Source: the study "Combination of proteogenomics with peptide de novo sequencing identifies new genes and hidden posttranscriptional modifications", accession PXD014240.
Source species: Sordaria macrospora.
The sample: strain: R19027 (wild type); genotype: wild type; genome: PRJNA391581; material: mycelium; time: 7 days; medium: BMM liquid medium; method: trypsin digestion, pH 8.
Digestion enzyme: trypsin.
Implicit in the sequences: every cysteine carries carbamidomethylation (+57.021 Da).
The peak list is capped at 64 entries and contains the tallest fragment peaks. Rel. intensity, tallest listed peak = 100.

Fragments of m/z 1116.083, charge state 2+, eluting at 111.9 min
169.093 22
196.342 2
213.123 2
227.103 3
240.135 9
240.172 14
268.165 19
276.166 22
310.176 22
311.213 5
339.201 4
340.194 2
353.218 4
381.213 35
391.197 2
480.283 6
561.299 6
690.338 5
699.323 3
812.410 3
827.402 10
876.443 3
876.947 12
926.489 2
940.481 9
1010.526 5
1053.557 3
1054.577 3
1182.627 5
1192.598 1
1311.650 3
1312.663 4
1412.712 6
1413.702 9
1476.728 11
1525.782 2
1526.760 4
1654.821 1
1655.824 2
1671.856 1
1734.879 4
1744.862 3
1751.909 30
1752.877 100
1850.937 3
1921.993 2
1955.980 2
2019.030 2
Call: [+42.0106]-VAPAVPEITEEILHEAVDTR (almost certain, 99%)
Calculated mass: 2230.1481 Da; Matched intensity: 54%; Taxon: Sordaria macrospora; Measured neutral mass: 2230.151 Da; Order taken from the database: V1-A2, A16-V17, T19-R20
Peak labels: 276.166 = y2 | 391.197 = y3 | 561.299 = y5 | 690.338 = y6 | 827.402 = y7 | 940.481 = y8 | 1053.557 = y9 | 1182.627 = y10 | 1311.650 = y11 | 1412.712 = y12 | 1525.782 = y13 | 1654.821 = y14 | 1751.909 = y15 | 876.443 = y15++ | 1850.937 = y16 | 1921.993 = y17 | 2019.030 = y18 | 213.123 = b2 | 310.176 = b3 | 381.213 = b4 | 480.283 = b5 | 1955.980 = b18 | 1734.879 = y15-NH3 | 353.218 = a4 | 227.103 = int PE | 240.135 = int APA | 268.165 = int PAV | 339.201 = int APAV | 699.323 = int PEITEE | 1312.663 = y11 iso1 | 1655.824 = y14 iso1